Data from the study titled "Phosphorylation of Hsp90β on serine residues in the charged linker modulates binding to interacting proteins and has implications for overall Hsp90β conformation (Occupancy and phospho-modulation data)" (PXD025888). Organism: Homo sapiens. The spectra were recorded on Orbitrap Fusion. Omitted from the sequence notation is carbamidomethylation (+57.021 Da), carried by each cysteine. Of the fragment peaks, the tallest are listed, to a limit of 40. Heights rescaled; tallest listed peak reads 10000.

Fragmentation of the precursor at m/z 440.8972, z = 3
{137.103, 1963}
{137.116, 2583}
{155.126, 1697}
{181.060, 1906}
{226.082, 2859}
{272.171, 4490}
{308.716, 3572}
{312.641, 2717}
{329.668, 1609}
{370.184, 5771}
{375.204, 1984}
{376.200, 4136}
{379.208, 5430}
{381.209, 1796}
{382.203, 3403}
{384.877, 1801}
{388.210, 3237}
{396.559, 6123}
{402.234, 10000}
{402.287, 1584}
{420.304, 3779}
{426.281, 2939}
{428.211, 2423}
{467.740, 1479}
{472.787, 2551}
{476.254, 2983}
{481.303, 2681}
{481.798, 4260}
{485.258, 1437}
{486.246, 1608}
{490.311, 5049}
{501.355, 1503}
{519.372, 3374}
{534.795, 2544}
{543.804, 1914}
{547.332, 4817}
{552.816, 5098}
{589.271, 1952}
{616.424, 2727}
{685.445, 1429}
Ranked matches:
- ENQR[Label:13C(6)15N(4)]S[Phospho]PVR[Label:13C(6)15N(4)]VK[Label:13C(6)15N(2)] (confidence 99%)
Theoretical neutral mass: 1319.6705 Da; Matched intensity: 33%; Measured neutral mass: 1319.670 Da; Order not shown by the fragments: E1-S5, R8-V9
Annotation:
mz,ion
137.116,y1-18
155.126,y1
226.082,b2-18
308.716,y5^2
402.287,y3-18
420.304,y3
426.281,y7-98^2
485.258,b8-98^2
490.311,y8-98^2
501.355,y4-18
519.372,y4
534.795,b9-98^2
547.332,y9-98^2
616.424,y5
685.445,y6-98